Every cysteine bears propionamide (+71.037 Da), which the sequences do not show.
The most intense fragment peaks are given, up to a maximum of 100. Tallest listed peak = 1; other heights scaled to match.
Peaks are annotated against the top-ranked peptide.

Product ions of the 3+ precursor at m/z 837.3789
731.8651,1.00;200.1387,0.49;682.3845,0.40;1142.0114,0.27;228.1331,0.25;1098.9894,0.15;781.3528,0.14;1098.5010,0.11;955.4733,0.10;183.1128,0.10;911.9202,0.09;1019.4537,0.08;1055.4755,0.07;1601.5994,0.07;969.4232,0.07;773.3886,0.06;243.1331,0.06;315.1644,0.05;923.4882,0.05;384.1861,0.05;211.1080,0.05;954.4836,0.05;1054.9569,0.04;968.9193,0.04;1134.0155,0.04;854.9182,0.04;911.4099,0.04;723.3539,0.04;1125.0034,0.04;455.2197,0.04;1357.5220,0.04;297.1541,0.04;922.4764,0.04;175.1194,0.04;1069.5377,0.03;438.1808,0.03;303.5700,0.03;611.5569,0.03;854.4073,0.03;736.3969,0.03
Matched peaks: 175.1194 -> y_1, 682.3845 -> y_6, 731.8651 -> y_13++, 911.4099 -> y_16++, 968.9193 -> y_17++, 1019.4537 -> y_18++, 1054.9569 -> y_19++, 1098.5010 -> y_20++, 1142.0114 -> y_21++, 228.1331 -> b_2, 315.1644 -> b_3, 1055.4755 -> b_20++, 723.3539 -> y_13-NH3++, 211.1080 -> b_2-NH3, 297.1541 -> b_3-H2O, 384.1861 -> b_4-H2O, 455.2197 -> b_5-H2O, 200.1387 -> a_2, 969.4232 -> y_17++ 13C
Rank 1: NLSSATDDEDPPARDEDPLAPER, strong
PTMs: none
Elemental formula: C102H160N30O44
Calculated monoisotopic mass: 2509.1205 Da
Intensity explained: 72%
Cleavages seen: 10 of 22
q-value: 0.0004
Observed mass: 2509.115 Da
Residues the ladder does not order: N1-L2, D8-D10, P11-D17, P18-A20, P21-E22

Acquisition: organism=Bos taurus. The sample: strain: German Holstein; material: kidney cortex and medulla; medium: total mixed ration, 15% crude protein. Proteolytic enzyme: trypsin. The instrument in this experiment was Q Exactive HF.